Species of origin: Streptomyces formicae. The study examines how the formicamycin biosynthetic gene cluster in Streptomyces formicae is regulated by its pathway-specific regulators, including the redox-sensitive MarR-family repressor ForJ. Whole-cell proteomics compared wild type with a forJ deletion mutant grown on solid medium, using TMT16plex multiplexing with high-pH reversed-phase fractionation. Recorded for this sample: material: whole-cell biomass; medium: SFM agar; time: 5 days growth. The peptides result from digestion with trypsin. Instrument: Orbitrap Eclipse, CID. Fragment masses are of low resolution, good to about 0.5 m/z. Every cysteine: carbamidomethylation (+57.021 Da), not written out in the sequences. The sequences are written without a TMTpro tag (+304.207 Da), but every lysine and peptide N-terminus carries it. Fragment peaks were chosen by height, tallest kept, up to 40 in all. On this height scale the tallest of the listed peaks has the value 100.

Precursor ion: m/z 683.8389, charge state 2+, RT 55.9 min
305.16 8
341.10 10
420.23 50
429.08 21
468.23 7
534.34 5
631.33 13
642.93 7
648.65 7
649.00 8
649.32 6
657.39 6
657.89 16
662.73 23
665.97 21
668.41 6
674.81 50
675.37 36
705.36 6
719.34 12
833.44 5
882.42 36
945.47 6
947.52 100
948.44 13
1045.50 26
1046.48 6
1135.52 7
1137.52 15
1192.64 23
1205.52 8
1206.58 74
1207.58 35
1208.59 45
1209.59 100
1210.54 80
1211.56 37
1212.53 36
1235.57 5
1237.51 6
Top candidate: DNQGYYFR
ID confidence: near certain, 99%
Mods: only the fixed ones | Error: -0.4 ppm | Intensity explained: 37% | Protein match: Siderophore synthetase superfamily, group A, Siderophore synthetase large component, acetyltransferase (KY5_5927, A0A291QHM7) | Position in protein: 565-572 | Organism: Streptomyces formicae | Observed mass: 1365.663 Da
Annotated peaks: {"y2-NH3": 305.16, "b1": 420.23, "y3-NH3": 468.23, "b2": 534.34, "y4-NH3": 631.33, "precursor-H2O++": 674.81, "y5": 705.36, "b4": 719.34, "y6": 833.44, "b5": 882.42, "y7": 947.52, "y7 iso1": 948.44, "b6": 1045.50, "b6 iso1": 1046.48, "b7": 1192.64}